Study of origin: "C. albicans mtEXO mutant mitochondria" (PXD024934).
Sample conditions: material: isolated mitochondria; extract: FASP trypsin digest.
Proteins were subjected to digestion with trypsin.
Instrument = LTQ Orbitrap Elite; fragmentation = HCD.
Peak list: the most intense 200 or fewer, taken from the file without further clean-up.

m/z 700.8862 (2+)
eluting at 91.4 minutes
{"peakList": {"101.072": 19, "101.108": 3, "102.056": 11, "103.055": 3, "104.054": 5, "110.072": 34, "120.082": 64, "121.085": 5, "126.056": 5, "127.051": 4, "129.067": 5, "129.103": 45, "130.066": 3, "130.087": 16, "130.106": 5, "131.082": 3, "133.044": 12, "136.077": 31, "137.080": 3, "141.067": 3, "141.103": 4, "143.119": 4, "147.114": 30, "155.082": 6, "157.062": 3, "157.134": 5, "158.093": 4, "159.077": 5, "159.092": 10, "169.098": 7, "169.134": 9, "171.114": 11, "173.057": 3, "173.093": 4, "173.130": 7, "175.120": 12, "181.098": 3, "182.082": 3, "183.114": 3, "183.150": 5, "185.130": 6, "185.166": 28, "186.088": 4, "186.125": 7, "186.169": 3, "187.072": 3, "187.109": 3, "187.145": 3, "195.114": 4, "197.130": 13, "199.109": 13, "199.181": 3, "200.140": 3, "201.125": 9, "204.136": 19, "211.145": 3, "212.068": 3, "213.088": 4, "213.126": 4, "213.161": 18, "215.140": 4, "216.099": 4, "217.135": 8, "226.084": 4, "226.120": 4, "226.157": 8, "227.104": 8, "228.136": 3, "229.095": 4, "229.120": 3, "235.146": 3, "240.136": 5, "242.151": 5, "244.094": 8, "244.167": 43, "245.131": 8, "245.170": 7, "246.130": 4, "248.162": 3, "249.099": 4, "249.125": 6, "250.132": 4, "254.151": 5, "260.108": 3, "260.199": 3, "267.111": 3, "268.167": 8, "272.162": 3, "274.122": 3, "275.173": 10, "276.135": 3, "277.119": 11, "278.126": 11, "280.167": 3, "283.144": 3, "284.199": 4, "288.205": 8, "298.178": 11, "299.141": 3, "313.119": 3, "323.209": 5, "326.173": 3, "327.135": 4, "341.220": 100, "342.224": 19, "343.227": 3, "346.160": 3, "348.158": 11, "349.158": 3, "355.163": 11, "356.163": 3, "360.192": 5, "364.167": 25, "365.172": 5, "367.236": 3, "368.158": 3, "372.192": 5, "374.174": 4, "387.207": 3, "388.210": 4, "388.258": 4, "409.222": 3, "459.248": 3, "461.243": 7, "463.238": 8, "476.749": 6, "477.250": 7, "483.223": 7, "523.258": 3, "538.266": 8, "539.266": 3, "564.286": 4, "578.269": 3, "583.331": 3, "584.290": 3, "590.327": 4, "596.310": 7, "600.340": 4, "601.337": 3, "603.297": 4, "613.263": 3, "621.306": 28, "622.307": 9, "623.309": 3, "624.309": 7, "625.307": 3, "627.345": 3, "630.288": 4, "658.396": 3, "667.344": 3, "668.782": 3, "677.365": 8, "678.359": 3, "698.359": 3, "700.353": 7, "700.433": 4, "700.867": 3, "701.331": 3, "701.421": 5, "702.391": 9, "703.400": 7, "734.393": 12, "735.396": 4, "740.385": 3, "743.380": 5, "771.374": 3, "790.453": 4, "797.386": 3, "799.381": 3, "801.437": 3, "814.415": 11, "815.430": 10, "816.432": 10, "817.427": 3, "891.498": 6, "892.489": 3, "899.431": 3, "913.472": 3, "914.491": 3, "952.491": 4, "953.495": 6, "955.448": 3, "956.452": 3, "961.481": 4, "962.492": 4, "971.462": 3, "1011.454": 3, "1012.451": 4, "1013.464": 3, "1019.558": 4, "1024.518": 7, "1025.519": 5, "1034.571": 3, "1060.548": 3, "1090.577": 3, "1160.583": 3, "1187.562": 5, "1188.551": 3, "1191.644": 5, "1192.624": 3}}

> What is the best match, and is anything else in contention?
- FPEQQLAFVPPK 99%

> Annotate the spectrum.
Q immonium 101.07 | K immonium 101.11 | E immonium 102.06 | F immonium 120.08 | F immonium iso1 121.09 | y1-H2O+ 129.10 | y1-NH3+ 130.09 | y1-H2O+ iso1 130.11 | y1+ 147.11 | a2+ 217.14 | y2-H2O+ 226.16 | y2+ 244.17 | b2+ 245.13 | y2+ iso1 245.17 | y3-H2O+ 323.21 | y3+ 341.22 | y3+ iso1 342.22 | y3+ iso2 343.23 | internal-PEQ 355.16 | internal-PEQ iso1 356.16 | b3+ 374.17 | internal-PEQQ 483.22 | internal-PEQQL 596.31 | b5-NH3+ 613.26 | b5+ 630.29 | y6+ 658.40 | internal-PEQQLA 667.34 | b6+ 743.38 | b7-NH3+ 797.39 | b7+ 814.42 | b8+ 961.48 | b8+ iso1 962.49 | b9+ 1060.55

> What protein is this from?
Cam1-1p (CAM1-1, A0A1D8PNN8), residues 204 to 215.

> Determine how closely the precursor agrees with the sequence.
We calculate m/z 700.8823, so the error is +5.6 ppm.